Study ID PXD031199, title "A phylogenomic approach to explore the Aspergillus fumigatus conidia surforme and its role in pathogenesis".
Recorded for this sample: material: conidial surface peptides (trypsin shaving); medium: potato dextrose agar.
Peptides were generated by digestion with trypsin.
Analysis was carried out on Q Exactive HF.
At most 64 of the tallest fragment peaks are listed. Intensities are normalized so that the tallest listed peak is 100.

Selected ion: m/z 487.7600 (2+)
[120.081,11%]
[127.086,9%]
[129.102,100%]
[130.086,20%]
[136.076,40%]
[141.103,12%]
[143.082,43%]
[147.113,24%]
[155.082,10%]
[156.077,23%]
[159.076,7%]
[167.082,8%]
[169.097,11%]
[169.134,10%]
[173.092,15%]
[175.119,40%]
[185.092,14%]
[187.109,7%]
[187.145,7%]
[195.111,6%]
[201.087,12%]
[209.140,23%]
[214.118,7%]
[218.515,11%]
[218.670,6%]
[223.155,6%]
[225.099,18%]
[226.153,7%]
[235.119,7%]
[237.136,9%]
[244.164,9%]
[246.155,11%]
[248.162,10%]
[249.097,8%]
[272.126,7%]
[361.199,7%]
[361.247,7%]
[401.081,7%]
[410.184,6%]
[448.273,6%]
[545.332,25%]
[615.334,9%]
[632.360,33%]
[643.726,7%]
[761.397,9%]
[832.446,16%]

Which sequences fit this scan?
#1 AAAESPSLTK (99%)

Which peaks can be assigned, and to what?
129.102 is y1-H2O; 143.082 is b2; 632.360 is y6; 545.332 is y5; 147.113 is y1; 130.086 is y1-NH3; 832.446 is y8; 248.162 is y2; 615.334 is y6-NH3; 761.397 is y7; 214.118 is b3; 272.126 is AAE internal; 361.247 is y3; 448.273 is y4

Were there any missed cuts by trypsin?
No.

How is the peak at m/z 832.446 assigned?
The signal at m/z 832.446 corresponds to y8, namely the last 8 residues (AESPSLTK), charge 1+.

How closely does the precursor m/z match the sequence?
The expected m/z is 487.7613, making the error -2.6 ppm.

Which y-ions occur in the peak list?
y1, y2, y3, y4, y5, y6, y7 and y8.